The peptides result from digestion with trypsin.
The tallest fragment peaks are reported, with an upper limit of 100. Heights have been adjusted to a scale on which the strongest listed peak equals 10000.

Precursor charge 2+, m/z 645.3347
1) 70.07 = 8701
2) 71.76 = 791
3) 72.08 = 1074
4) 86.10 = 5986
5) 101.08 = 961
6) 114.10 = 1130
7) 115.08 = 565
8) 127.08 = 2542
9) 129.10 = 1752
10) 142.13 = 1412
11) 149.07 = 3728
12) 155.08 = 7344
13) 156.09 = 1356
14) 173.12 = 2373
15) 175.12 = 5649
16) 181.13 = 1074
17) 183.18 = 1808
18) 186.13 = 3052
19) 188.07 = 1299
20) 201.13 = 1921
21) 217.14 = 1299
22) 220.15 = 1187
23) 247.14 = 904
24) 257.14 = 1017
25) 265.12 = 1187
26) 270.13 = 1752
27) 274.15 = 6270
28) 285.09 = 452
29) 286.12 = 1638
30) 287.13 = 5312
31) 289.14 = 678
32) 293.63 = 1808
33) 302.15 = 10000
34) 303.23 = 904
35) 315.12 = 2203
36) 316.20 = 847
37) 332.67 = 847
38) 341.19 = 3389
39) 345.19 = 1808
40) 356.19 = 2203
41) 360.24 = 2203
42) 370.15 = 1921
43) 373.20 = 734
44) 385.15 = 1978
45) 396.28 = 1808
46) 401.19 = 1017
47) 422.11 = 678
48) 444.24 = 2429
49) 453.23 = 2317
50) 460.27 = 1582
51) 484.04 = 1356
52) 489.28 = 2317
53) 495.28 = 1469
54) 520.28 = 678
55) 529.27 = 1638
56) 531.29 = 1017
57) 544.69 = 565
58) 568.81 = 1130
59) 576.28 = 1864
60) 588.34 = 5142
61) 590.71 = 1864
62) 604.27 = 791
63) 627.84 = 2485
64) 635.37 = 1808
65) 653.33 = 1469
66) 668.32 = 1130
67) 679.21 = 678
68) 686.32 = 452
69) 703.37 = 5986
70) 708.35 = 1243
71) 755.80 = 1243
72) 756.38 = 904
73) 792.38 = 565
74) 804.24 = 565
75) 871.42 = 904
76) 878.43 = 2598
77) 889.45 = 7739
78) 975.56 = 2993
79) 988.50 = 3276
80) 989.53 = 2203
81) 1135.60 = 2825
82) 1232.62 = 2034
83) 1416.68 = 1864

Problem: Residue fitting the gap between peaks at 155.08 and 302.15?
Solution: The gap amounts to 147.07; the matching residue is phenylalanine (F) at residue mass 147.07.

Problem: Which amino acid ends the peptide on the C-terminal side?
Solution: Arginine (R).

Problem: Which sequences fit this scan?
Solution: GPFVWDVEGKR (0.99)

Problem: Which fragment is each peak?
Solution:
mz,ion
70.07,immonium P
72.08,immonium V
155.08,b2
175.12,y1
274.15,a3
302.15,b3
360.24,y3
489.28,y4
588.34,y5
686.32,y6-NH3
703.37,y6
871.42,y7-H2O
889.45,y7
988.50,y8
1135.60,y9
1232.62,y10